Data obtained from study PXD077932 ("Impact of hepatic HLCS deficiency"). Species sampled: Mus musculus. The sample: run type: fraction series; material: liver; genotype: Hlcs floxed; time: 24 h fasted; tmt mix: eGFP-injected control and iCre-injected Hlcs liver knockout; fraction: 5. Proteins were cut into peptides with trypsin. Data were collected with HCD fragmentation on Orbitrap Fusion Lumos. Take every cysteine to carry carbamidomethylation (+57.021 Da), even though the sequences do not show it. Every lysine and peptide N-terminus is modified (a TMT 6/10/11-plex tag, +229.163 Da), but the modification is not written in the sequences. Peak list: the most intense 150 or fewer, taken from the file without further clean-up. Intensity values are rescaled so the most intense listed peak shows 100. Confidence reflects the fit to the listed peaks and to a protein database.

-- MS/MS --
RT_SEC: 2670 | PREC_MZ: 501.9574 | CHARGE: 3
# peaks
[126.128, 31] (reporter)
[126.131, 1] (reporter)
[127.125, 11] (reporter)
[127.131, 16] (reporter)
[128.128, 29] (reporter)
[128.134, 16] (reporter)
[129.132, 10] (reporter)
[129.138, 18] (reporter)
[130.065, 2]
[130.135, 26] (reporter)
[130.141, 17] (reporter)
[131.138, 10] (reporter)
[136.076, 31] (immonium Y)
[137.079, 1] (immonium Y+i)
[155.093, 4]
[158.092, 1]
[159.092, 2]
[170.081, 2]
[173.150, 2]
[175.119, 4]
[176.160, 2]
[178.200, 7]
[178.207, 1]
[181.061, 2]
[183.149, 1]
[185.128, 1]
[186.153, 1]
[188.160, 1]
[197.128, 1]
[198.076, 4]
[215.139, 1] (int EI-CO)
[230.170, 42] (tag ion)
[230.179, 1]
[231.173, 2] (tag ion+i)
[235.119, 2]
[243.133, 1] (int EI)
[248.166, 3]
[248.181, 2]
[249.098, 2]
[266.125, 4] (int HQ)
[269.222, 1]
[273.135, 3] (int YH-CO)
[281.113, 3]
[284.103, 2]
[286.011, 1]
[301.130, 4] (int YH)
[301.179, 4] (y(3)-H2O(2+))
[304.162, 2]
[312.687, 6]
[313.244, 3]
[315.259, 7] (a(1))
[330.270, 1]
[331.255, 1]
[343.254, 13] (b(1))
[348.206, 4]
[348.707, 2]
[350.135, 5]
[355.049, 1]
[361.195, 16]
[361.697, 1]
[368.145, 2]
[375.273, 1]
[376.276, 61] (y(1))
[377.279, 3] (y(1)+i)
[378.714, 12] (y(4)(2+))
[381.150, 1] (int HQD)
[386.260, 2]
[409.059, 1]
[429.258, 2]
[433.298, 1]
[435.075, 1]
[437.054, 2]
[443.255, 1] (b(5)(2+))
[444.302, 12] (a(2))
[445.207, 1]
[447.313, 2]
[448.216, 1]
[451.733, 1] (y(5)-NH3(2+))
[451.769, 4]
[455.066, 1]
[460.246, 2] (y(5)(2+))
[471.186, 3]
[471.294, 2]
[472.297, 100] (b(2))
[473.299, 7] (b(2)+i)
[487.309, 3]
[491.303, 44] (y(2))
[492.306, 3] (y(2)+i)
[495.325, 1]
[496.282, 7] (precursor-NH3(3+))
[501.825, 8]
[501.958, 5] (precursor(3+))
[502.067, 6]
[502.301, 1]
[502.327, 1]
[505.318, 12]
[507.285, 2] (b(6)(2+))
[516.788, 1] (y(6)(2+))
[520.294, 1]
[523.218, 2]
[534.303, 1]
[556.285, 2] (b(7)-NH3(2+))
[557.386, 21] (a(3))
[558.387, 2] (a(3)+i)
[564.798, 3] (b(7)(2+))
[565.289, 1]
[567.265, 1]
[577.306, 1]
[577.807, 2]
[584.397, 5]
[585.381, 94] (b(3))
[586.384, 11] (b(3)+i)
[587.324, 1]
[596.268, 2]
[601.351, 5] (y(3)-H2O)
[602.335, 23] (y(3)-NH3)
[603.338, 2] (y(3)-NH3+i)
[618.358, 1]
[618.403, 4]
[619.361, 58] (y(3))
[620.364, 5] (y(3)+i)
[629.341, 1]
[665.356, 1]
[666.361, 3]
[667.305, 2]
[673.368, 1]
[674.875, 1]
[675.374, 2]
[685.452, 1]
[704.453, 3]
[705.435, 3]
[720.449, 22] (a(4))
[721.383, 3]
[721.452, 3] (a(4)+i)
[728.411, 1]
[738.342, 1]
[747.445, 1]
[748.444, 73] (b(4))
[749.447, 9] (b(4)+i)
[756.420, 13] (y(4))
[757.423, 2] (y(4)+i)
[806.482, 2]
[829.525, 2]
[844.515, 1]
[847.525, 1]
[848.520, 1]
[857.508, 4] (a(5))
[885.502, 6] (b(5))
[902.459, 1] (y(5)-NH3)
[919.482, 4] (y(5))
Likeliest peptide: LEIYHQDK (prob. 99%)
PTMs: only the fixed ones | Elemental formula: C63[13C]8H112N14[15N]2O19 | Monoisotopic mass: 1502.8499 Da | Mass error: +0.3 ppm | Explained intensity: 81% | Backbone bonds with an ion: 7 of 7 | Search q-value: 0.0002 | Protein: Testis-expressed protein 264 homolog (Tex264, E9Q137) | Protein positions: 170-177 | Protein's organism: Mus musculus